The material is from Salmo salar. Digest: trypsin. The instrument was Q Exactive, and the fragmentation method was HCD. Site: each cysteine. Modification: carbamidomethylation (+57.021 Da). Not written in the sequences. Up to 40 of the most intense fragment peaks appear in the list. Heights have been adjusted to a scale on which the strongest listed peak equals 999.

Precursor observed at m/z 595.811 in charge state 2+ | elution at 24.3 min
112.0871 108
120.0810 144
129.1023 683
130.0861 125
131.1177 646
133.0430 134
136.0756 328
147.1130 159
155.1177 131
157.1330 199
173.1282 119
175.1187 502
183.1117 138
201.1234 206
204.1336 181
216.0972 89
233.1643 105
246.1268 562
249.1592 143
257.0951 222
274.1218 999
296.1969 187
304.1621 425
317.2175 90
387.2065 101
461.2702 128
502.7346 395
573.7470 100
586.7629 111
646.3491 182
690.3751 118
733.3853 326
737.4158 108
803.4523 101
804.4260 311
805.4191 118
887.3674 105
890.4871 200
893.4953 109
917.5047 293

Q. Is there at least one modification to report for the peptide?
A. No, none.

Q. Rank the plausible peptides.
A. LCLASGGTNIGK
Est. probability: 0.99

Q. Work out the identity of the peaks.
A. 129.1023: y1-18; 130.0861: y1-17; 133.0430: imm(C(cam)); 147.1130: y1; 204.1336: y2; 216.0972: int(ASG); 246.1268: a2; 274.1218: b2; 317.2175: y3; 387.2065: b3; 646.3491: y7; 733.3853: y8; 804.4260: y9; 917.5047: y10

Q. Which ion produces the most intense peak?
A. m/z 274.1218: b2, the first 2 residues (LC), charge 1+.

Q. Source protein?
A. Beta-defensin-3 (DEFB3, A0A6H0YC07), residues 41 to 52.